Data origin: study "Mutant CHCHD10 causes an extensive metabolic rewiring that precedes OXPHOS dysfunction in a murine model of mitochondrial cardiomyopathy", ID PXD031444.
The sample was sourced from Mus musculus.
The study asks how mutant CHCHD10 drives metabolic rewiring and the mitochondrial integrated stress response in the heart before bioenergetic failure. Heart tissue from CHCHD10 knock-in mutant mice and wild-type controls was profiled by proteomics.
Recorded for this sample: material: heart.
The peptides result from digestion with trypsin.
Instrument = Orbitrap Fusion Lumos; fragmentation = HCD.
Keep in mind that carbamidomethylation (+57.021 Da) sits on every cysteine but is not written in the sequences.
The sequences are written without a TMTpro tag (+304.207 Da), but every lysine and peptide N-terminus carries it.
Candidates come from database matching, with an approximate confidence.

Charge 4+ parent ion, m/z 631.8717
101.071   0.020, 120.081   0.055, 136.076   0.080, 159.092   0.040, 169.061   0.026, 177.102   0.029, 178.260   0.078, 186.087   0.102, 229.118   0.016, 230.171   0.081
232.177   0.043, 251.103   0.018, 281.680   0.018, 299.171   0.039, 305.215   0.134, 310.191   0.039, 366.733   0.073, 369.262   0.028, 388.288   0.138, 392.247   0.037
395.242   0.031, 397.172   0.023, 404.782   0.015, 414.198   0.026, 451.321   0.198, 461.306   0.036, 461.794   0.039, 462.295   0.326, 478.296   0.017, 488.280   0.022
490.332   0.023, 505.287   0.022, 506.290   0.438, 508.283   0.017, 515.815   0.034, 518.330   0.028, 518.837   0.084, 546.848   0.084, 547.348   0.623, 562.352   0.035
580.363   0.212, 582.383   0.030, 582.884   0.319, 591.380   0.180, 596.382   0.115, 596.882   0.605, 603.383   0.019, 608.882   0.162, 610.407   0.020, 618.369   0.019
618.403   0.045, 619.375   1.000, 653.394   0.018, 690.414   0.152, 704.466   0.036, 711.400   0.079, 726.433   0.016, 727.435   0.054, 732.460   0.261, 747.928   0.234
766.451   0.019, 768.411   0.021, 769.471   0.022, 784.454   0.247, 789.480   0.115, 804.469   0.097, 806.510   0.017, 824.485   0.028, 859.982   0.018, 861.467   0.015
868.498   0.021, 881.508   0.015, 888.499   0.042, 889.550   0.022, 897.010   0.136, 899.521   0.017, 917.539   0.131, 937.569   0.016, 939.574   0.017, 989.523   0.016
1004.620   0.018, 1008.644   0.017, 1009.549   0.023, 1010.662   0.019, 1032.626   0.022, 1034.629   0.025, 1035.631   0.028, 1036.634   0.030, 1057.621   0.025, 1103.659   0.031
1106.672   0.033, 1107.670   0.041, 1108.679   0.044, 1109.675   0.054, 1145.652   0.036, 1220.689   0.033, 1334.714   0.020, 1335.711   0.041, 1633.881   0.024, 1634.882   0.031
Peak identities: 101.07 (Imm-Q), 120.08 (Imm-F), 136.08 (Imm-Y), 186.09 (int. GQ), 229.12 (int. LD), 281.68 (y2-H2O++), 299.17 (int. IGQ), 305.22 (whole tag), 392.25 (b1), 414.20 (int. GQLD), 451.32 (y1), 478.30 (a2), 488.28 (b2-H2O), 490.33 (int. KG), 506.29 (b2), 562.35 (y2-H2O), 580.36 (y2), 591.38 (a3), 608.88 (y5++), 619.38 (b3), 653.39 (int. YKG), 690.41 (y6++), 704.47 (a4), 711.40 (int. DYK), 727.44 (y3), 732.46 (b4), 747.93 (y7++), 784.45 (y4), 789.48 (b5), 804.47 (y8++), 824.49 (int. LDYK), 859.98 (y9-NH3++), 868.50 (y9++), 888.50 (y10-NH3++), 889.55 (a6), 897.01 (y10++), 899.52 (b11++), 917.54 (b6), 1145.65 (b8)
Best match: SNLIGQLDYKGFEK (confident, 99%)
Calculated monoisotopic mass: 2523.4519 Da
Matched intensity: 54%
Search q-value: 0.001
Protein: Trifunctional enzyme subunit alpha, mitochondrial (Hadha, Q8BMS1)
Precursor neutral mass: 2523.458 Da